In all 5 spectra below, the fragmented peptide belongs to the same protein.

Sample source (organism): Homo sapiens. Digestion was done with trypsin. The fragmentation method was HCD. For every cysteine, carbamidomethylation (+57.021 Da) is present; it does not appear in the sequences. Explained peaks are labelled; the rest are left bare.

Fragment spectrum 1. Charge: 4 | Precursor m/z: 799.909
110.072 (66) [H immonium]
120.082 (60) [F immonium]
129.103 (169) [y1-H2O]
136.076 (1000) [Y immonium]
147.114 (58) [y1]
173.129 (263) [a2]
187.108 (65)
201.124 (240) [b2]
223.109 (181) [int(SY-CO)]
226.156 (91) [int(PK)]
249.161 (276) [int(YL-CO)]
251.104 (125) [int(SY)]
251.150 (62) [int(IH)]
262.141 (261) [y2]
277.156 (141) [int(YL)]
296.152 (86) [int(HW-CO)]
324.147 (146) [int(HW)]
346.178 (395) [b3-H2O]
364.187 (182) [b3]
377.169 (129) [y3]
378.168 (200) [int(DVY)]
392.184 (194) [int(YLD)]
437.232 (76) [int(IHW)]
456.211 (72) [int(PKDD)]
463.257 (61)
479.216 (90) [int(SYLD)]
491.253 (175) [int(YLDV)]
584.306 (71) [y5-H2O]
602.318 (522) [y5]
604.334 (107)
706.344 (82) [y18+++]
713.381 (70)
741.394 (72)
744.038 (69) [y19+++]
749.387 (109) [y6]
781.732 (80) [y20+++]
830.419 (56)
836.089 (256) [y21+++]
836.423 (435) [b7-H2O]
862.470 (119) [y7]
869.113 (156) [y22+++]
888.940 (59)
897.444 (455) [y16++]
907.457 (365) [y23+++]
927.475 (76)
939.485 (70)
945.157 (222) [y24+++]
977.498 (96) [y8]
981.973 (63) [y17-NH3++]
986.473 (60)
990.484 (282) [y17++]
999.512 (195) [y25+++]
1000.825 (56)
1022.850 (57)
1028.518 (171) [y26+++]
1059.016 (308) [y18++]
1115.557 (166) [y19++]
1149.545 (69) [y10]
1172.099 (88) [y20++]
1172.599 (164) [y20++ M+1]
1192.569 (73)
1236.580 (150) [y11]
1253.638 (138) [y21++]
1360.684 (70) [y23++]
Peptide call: LSYLDVYLIHWPQGFKSGDDLFPKDDK (secure)

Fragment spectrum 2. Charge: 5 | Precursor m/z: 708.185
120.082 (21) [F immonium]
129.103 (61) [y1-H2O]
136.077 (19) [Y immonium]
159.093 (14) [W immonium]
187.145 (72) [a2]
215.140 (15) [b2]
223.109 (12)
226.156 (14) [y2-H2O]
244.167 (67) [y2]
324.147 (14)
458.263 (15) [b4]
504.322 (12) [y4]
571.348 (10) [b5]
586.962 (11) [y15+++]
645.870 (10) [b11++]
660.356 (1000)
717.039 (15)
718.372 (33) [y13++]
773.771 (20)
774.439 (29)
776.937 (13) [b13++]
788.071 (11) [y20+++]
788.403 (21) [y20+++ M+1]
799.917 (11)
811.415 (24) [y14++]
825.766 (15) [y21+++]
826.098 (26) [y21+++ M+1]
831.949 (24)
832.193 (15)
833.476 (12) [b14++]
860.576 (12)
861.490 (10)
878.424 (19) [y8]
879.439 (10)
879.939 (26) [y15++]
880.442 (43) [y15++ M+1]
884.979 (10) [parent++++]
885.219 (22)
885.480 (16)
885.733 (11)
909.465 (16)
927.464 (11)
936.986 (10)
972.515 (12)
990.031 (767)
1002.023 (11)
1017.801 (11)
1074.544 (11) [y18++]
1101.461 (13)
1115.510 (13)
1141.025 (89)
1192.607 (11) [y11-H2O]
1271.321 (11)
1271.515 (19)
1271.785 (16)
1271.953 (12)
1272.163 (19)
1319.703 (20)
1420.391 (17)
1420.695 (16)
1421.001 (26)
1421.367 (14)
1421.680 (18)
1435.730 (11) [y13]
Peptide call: TLKDLKLSYLDVYLIHWPQGFKSGDDLFPK (secure)

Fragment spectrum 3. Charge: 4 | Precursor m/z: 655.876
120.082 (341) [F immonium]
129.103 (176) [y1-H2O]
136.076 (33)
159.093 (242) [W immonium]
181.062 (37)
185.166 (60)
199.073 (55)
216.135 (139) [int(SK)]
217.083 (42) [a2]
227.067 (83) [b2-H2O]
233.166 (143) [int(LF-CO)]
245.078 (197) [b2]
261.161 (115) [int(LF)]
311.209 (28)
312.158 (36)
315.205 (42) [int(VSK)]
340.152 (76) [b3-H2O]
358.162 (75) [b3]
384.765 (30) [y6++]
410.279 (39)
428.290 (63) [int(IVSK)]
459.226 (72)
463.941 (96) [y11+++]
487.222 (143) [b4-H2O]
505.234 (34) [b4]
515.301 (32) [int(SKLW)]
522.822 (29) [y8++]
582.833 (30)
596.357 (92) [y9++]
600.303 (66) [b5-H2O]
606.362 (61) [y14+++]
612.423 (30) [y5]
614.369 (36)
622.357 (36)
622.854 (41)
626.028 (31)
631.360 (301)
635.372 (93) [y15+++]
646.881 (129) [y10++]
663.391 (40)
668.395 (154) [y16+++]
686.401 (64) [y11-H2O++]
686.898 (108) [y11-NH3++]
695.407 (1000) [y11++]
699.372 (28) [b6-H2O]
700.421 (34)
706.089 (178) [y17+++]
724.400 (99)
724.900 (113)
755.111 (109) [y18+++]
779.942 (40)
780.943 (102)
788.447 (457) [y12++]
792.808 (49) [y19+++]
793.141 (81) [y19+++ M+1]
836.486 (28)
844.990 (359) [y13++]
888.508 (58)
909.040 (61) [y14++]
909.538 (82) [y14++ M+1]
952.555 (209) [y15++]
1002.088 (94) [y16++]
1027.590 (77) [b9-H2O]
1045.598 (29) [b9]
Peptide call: EDLFIVSKLWPTFFERPLVRK (secure)

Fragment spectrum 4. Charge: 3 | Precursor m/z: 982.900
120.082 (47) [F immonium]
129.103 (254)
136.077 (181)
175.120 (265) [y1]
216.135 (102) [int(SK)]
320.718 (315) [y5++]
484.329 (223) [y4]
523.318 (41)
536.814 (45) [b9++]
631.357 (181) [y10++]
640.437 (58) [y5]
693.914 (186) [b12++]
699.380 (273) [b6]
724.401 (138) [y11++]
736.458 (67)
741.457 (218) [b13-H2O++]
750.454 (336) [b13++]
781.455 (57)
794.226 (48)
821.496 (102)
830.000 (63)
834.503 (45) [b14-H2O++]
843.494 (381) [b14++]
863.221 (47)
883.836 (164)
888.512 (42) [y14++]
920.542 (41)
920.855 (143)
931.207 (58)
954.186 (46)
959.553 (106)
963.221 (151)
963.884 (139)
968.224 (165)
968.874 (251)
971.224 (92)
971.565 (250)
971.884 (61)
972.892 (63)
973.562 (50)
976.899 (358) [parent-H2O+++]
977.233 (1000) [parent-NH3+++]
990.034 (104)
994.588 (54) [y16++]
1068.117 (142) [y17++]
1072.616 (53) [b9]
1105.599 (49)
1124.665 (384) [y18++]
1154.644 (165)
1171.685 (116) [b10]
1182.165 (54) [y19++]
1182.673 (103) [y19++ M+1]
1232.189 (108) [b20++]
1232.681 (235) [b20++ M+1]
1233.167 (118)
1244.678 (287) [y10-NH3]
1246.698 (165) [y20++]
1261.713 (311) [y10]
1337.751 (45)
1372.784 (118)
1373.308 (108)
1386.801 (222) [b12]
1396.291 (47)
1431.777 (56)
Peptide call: AVKREDLFIVSKLWPTFFERPLVR (secure)

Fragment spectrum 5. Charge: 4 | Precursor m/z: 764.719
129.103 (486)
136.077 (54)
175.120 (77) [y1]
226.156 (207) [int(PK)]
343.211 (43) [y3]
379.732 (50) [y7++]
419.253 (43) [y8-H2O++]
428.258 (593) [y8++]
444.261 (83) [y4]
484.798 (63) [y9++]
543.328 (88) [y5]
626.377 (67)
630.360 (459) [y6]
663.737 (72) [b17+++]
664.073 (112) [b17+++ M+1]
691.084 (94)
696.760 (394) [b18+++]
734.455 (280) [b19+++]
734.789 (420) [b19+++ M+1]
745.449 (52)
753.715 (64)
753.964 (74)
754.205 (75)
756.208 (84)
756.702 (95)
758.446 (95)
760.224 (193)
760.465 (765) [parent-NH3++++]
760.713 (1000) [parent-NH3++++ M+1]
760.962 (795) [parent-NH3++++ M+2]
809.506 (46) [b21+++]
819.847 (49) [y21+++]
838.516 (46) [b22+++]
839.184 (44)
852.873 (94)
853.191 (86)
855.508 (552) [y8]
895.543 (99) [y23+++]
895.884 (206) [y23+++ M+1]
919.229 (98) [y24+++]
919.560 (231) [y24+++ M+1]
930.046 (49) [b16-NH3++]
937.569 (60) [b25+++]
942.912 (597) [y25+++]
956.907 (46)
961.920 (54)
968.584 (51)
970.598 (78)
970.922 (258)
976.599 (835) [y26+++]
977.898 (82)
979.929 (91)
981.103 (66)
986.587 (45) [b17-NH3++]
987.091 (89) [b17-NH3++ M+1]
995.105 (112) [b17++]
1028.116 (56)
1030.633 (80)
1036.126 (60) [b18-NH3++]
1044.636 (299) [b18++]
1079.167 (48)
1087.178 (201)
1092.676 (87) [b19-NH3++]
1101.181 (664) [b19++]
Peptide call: KTAAQVLIRFHIQRNVIVIPKSVTPAR (secure)

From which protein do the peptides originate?
Aldo-keto reductase family 1 member B10 (AKR1B10, O60218).

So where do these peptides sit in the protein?
AVKREDLFIVSKLWPTFFERPLVR (67-90), EDLFIVSKLWPTFFERPLVRK (71-91), TLKDLKLSYLDVYLIHWPQGFKSGDDLFPK (96-125), LSYLDVYLIHWPQGFKSGDDLFPKDDK (102-128), KTAAQVLIRFHIQRNVIVIPKSVTPAR (243-269).

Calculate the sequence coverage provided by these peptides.
covered=85; length=316 residues; coverage=27%